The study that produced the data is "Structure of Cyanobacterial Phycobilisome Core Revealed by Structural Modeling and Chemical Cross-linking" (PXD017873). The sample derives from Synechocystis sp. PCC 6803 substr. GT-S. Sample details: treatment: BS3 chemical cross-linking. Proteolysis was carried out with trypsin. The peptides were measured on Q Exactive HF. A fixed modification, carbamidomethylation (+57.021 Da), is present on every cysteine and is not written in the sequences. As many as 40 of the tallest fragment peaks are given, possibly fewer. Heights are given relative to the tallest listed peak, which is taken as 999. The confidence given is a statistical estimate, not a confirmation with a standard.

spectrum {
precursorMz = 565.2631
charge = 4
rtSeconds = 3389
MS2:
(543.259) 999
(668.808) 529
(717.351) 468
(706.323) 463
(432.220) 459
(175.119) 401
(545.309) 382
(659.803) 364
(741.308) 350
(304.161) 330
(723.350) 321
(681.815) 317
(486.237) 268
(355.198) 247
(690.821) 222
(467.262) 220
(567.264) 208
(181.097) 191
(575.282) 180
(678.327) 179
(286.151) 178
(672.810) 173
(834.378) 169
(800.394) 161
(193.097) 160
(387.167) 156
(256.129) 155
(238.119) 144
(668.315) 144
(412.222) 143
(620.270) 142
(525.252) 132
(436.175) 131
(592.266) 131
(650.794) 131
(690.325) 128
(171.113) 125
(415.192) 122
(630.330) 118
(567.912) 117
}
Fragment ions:
- y1, 175.119
- y2, 304.161
- y3, 432.220
- y4, 545.309
- y6, 741.308
- b4, 387.167
- b5, 486.237
- b6, 543.259
- b7, 706.323
- b8, 834.378
- y2-H2O, 286.151
- y3-NH3, 415.192
- b6-H2O, 525.252
- a7, 678.327
- internal AV, 171.113
- internal PSA-H2O, 238.119
- internal PSA, 256.129
- internal PSAV, 355.198
- internal PSAVG, 412.222
- internal PSAVGY, 575.282
Proposed peptides:
1) MPSAVGYQPTLGTDVGDLQER with an aluminium ion in place of three protons (+23.958 Da) (unlocalised): high, 90%
Species: Synechocystis sp. | Neutral mass: 2257.023 Da